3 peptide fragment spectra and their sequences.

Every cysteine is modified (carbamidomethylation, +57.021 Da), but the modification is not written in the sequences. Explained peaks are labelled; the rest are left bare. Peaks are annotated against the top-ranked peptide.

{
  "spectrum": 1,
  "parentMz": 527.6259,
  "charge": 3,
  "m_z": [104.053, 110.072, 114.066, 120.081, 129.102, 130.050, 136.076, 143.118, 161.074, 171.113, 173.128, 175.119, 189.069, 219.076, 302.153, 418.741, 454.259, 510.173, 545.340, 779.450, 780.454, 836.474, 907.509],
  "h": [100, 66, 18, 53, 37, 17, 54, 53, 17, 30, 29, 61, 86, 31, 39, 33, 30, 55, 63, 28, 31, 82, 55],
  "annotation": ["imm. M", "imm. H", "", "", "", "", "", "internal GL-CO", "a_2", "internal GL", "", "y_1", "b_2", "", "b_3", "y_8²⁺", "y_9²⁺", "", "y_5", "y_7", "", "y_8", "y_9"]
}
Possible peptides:
#1 MGLATSLAGPHSILGR, 90%
PTMs: none | Monoisotopic mass: 1579.8504 Da | Matched intensity: 70% | Precursor neutral mass: 1579.856 Da

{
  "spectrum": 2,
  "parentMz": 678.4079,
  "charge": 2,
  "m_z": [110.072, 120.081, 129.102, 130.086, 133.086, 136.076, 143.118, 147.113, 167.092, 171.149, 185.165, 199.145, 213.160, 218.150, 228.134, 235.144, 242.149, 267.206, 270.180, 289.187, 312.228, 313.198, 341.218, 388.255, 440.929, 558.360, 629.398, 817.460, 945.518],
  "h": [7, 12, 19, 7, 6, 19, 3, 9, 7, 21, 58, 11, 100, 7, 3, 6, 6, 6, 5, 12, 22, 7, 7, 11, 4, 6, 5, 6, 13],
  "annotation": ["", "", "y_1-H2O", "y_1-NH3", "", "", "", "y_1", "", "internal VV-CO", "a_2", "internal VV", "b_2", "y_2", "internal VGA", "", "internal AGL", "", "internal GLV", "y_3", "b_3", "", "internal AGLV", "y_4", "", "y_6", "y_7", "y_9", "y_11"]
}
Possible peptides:
#1 IVVVGAGMAGLVAAK, 99%
PTMs: none | Monoisotopic mass: 1354.8006 Da | Matched intensity: 81% | Precursor neutral mass: 1354.801 Da

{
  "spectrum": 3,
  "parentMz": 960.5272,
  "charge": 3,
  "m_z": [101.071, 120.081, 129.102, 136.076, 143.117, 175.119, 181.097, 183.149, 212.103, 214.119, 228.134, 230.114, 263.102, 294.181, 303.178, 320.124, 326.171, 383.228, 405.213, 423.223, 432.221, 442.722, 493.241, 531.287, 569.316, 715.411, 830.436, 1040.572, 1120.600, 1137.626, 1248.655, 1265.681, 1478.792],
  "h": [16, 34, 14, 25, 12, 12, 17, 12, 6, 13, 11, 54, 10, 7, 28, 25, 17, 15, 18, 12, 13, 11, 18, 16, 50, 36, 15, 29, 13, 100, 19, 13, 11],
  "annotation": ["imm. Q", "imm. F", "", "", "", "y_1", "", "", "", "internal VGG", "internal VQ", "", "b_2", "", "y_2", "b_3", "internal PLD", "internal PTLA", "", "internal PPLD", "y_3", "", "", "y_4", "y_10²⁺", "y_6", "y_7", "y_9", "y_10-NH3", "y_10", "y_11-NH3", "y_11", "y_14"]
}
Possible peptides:
#1 FDGILGLGFPTLAVGGVQPPLDALVEQR, 90%
PTMs: none | Monoisotopic mass: 2878.5593 Da | Matched intensity: 72% | Precursor neutral mass: 2878.560 Da

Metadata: The biological source of the sample is Rattus norvegicus. Digested with trypsin.